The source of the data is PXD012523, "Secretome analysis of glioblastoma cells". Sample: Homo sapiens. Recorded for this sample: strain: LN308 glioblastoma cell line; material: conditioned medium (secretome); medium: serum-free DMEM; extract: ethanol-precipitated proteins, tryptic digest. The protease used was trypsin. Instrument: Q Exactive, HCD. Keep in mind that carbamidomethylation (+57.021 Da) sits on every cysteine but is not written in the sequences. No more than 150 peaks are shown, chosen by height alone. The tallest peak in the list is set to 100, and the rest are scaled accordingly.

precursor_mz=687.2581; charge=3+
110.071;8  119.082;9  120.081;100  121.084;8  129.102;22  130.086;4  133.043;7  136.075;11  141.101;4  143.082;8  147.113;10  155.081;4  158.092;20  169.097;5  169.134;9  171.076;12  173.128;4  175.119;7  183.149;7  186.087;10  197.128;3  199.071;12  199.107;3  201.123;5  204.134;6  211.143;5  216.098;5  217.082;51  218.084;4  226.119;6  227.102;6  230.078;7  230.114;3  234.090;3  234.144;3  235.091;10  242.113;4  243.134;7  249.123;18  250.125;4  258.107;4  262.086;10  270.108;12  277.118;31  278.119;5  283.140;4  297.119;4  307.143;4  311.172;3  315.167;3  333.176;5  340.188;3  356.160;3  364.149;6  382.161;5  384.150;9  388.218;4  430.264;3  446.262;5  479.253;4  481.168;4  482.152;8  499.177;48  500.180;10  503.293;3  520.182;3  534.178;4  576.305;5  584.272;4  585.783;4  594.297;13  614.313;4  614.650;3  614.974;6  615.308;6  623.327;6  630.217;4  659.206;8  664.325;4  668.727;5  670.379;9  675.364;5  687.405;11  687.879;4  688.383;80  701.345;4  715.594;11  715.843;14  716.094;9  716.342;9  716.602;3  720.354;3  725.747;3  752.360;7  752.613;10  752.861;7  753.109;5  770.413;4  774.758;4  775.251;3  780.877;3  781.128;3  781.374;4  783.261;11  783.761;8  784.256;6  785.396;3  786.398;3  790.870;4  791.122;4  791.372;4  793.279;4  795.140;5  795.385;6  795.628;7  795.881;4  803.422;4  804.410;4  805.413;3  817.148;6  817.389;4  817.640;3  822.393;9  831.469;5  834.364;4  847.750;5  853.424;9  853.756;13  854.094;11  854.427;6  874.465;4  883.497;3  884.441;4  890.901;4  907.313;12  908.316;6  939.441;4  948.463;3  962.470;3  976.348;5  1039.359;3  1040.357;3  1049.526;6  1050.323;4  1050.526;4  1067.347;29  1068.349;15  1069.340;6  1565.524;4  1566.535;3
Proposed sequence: TCACHYNCPGDNDIFES
Confidence in the match: 0.99
Molecular formula: C83H118N24O32S3
Monoisotopic mass: 2058.7506 Da
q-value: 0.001
From protein: CCN family member 2 (CCN2, P29279)
Location: 322-338
Measured neutral mass: 2058.752 Da
Cleavage: one end was not made by the enzyme
What each peak is:
ion	m/z
imm H	110.071
imm F	120.081
imm F iso1	121.084
imm C(cam)	133.043
imm Y	136.075
y2-H2O	217.082
y2-H2O iso1	218.084
a2	234.090
y2	235.091
b2	262.086
int(PGD)	270.108
y3-H2O	364.149
y3	382.161
int(PGDN)	384.150
int(PGDND)	499.177
int(PGDND) iso1	500.180
b8 2+	534.178
b5	630.217
b11 2+	668.727
b12 2+	725.747
b13-NH3 2+	774.758
b13 2+	783.261
b13 2+ iso1	783.761
b13 2+ iso2	784.256
b6	793.279
b7	907.313
b7 iso1	908.316
a8	1039.359
a8 iso1	1040.357
b8-NH3	1050.323
b8	1067.347
b8 iso1	1068.349
b13	1565.524
b13 iso1	1566.535